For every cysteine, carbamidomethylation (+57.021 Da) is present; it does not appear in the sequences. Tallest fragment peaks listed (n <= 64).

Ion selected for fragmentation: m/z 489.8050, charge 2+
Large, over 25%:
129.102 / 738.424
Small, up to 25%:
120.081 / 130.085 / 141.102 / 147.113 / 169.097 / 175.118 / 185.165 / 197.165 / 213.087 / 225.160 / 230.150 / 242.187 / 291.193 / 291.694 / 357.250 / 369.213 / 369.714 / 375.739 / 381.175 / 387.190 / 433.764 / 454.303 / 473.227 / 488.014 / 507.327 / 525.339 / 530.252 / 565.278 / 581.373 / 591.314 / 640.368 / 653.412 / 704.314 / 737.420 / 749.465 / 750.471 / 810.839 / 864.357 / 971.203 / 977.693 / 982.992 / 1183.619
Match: LKPDAPPLK
Confidence in the match: 99%
PTMs: none | Elemental formula: C46H79N11O12 | Theoretical neutral mass: 977.5910 Da | Precursor error: +4.6 ppm | Share of listed intensity explained: 56%
Interpreted peaks:
y1 147.113
y3 357.250
y4 454.303
y5 525.339
y6 640.368
y7 737.420
y7(2+) 369.213
b2 242.187
y1-H2O 129.102
y1-NH3 130.085
b2-NH3 225.160
int(PDAP) 381.175
int(PDAPPL) 591.314

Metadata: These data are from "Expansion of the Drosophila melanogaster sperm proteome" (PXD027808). In terms of species, the sample is from Drosophila melanogaster. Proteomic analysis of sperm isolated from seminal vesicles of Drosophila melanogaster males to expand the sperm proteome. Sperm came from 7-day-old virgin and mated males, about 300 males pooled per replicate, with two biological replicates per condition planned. Experimental condition: strain: w1118; material: sperm from seminal vesicles; time: 7 days old; medium: cornmeal medium. Protease used: trypsin. Which instrument? Q Exactive.